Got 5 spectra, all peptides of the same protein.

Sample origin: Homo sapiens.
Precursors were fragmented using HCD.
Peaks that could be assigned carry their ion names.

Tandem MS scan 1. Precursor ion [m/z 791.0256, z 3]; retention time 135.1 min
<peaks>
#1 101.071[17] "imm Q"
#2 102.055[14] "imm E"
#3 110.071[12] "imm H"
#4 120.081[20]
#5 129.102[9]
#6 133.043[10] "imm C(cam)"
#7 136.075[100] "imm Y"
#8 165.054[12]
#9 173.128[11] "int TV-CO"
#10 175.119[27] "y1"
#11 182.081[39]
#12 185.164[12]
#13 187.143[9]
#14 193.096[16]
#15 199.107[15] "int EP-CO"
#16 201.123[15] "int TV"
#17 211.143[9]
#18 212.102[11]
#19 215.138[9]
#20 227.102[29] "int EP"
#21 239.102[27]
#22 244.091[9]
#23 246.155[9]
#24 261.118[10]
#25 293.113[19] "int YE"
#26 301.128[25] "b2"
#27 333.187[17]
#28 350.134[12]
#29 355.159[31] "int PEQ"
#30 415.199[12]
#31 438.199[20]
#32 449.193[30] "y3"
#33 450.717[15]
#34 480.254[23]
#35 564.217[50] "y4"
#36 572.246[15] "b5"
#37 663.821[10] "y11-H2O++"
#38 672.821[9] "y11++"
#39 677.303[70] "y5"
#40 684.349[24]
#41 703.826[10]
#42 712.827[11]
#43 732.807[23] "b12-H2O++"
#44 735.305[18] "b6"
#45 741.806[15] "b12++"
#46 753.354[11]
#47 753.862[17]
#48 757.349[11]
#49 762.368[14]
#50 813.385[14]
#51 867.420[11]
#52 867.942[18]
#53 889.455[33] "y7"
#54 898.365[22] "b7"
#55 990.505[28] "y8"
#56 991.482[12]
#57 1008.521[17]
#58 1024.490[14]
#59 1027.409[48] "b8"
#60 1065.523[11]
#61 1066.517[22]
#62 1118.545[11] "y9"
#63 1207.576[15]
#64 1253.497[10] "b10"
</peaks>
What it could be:
1. YHN(+0.98)GVYYEPEQTVLIDNC(+57.02)R (confident)

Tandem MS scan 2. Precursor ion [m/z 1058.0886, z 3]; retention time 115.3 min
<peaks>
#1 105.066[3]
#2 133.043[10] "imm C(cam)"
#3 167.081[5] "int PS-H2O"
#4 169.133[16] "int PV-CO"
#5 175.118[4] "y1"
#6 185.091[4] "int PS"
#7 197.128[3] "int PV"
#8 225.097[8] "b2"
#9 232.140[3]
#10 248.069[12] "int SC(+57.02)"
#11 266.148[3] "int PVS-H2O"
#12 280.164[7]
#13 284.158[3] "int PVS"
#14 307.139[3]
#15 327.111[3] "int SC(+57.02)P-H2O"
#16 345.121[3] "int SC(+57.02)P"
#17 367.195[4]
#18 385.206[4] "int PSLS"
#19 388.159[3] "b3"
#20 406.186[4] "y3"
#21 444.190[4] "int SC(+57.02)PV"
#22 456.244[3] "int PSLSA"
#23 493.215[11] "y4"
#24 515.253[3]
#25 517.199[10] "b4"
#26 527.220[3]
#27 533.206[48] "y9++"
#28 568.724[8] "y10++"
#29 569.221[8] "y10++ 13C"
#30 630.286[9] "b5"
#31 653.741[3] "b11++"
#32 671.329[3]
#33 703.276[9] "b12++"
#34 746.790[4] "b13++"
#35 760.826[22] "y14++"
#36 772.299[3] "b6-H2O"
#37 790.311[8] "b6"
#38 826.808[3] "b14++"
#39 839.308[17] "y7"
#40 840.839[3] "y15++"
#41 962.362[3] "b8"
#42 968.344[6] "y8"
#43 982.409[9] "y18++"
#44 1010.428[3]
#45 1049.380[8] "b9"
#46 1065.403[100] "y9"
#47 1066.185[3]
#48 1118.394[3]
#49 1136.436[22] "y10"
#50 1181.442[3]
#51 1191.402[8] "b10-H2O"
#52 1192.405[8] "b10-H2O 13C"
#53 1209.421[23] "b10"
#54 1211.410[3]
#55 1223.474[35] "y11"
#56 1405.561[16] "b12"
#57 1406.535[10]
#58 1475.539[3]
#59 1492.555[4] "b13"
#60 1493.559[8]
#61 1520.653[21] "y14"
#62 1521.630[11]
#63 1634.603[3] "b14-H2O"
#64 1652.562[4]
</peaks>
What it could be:
1. SHYELC(+57.02)GDSC(+57.02)PVSC(+57.02)PSLSAPEGC(+57.02)ESAC(+57.02)R (confident)

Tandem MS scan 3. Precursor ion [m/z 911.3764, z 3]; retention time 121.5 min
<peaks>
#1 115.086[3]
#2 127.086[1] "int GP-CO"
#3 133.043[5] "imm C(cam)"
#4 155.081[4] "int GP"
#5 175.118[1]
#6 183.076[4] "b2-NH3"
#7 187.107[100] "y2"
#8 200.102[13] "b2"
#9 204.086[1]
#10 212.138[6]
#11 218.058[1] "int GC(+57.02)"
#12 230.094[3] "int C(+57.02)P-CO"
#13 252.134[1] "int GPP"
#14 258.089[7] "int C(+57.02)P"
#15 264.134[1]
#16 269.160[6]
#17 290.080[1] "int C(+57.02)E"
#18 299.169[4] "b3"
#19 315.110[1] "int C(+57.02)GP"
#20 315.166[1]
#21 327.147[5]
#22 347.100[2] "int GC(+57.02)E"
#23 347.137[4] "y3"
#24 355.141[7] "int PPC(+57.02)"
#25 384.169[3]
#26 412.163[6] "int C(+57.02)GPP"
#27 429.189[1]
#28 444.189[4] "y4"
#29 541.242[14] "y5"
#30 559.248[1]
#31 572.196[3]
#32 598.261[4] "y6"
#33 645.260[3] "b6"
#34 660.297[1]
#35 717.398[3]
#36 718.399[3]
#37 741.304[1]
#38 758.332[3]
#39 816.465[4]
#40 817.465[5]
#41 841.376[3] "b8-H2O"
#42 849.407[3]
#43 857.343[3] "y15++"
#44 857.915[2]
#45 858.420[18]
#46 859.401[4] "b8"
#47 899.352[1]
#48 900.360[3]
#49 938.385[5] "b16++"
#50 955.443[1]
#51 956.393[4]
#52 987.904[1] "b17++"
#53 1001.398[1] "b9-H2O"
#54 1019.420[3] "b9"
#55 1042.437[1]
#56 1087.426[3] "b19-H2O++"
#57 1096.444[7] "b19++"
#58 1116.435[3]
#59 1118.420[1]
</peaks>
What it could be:
1. AQVGC(+57.02)EITC(+57.02)PENSHYEVC(+57.02)GPPC(+57.02)PA (confident)

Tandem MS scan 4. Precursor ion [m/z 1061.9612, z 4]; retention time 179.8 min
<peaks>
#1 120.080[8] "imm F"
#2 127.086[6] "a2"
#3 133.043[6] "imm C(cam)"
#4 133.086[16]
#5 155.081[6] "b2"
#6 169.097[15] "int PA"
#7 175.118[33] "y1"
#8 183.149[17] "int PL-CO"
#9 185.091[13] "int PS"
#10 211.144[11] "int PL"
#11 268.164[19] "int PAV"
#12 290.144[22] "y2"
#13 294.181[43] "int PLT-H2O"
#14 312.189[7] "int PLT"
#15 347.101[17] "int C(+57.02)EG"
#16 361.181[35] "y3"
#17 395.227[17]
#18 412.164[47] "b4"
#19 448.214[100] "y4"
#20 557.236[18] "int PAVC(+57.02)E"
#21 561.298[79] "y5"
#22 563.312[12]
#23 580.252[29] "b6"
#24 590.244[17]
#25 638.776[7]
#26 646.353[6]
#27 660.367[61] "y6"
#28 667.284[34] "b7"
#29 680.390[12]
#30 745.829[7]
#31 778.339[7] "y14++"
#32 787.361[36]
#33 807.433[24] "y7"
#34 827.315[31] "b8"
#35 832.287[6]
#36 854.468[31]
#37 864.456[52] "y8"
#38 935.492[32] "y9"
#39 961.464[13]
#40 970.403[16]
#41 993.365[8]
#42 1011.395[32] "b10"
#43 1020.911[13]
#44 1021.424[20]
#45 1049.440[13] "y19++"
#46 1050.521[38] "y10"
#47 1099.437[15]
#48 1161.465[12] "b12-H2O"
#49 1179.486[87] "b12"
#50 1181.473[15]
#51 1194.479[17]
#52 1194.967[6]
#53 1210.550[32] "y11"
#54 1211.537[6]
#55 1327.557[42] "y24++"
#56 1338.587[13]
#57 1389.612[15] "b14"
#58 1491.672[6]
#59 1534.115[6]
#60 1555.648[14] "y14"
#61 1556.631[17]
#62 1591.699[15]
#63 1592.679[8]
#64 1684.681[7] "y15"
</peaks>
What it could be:
1. GPPC(+57.02)PASC(+57.02)PSPAPLTTPAVC(+57.02)EGPC(+57.02)VEGC(+57.02)QC(+57.02)DAGFVLSADR (confident)

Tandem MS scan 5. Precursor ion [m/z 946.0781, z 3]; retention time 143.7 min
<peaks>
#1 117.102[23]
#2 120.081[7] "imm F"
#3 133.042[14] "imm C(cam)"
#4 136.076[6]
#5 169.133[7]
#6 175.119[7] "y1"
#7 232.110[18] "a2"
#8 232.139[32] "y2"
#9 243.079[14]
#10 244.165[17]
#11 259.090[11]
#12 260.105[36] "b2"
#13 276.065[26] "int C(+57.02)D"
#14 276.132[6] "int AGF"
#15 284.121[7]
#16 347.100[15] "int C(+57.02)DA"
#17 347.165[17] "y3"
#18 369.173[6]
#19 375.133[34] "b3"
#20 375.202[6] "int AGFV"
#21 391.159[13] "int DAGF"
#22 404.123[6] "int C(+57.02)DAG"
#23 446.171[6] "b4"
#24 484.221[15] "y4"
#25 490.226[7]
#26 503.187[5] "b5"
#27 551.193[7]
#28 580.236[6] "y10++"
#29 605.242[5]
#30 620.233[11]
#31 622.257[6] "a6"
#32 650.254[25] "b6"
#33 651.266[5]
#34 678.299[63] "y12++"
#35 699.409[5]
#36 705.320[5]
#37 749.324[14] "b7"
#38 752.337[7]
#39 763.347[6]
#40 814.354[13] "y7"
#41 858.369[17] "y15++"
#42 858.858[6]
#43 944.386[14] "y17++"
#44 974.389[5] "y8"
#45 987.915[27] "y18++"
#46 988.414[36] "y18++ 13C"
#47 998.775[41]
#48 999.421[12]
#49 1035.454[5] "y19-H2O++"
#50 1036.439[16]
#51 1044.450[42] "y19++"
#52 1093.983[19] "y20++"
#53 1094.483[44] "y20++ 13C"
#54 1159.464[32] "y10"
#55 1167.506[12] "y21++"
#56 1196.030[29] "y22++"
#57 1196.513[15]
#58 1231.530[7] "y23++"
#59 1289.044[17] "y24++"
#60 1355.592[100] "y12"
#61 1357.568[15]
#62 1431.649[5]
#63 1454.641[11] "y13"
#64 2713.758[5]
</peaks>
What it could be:
1. VC(+57.02)DAGFVLSGDTC(+57.02)VPVGQC(+57.02)GC(+57.02)LHDGR (confident)

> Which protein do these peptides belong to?
IgGFc-binding protein (FCGBP, Q9Y6R7).